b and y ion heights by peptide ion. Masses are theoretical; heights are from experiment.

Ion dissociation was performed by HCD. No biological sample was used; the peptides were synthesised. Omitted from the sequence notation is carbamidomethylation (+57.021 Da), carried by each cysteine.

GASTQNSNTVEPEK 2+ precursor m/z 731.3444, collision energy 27
* "129.066","4" [b2+]
* "147.113","6" [y1+]
* "216.098","4" [b3+]
* "276.155","3" [y2+]
* "317.146","5" [b4+]
* "373.208","100" [y3+]
* "445.204","5" [b5+]
* "502.251","31" [y4+]
* "559.247","4" [b6+]
* "573.275","8" [y10++]
* "601.319","8" [y5+]
* "623.799","12" [y11++]
* "646.279","3" [b7+]
* "667.315","10" [y12++]
* "702.367","9" [y6+]
* "760.322","1" [b8+]
* "816.410","13" [y7+]
* "861.370","2" [b9+]
* "903.442","27" [y8+]
* "960.438","4" [b10+]
* "1017.485","49" [y9+]
* "1089.481","11" [b11+]
* "1145.543","18" [y10+]
* "1246.591","5" [y11+]
* "1315.576","1" [b13+]
* "1333.623","2" [y12+]

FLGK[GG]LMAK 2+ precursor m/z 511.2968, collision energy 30
* "147.113","13" [y1+]
* "218.150","8" [y2+]
* "261.160","14" [b2+]
* "318.181","1" [b3+]
* "349.190","7" [y3+]
* "352.710","2" [y5++]
* "381.221","2" [y6++]
* "437.763","9" [y7++]
* "462.274","9" [y4+]
* "560.319","2" [b4+]
* "673.403","2" [b5+]
* "704.412","8" [y5+]
* "761.434","100" [y6+]
* "804.444","2" [b6+]
* "874.518","18" [y7+]

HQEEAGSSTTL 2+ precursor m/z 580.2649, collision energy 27
* "132.102","18" [y1+]
* "233.150","100" [y2+]
* "266.125","14" [b2+]
* "326.638","5" [b6++]
* "334.197","9" [y3+]
* "370.154","19" [b7++]
* "395.167","4" [b3+]
* "421.229","4" [y4+]
* "524.210","12" [b4+]
* "595.247","21" [b5+]
* "652.269","23" [b6+]
* "739.301","47" [b7+]
* "826.333","35" [b8+]
* "927.380","60" [b9+]
* "1028.428","21" [b10+]

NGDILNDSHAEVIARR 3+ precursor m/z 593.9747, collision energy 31
* "172.072","38" [b2+]
* "175.119","14" [y1+]
* "287.099","53" [b3+]
* "307.708","3" [y5++]
* "400.183","9" [b4+]
* "476.278","4" [y8++]
* "513.267","1" [b5+]
* "519.794","40" [y9++]
* "577.307","19" [y10++]
* "614.410","3" [y5+]
* "634.329","79" [y11++]
* "690.871","100" [y12++]
* "747.413","47" [y13++]
* "804.926","20" [y14++]
* "833.437","17" [y15++]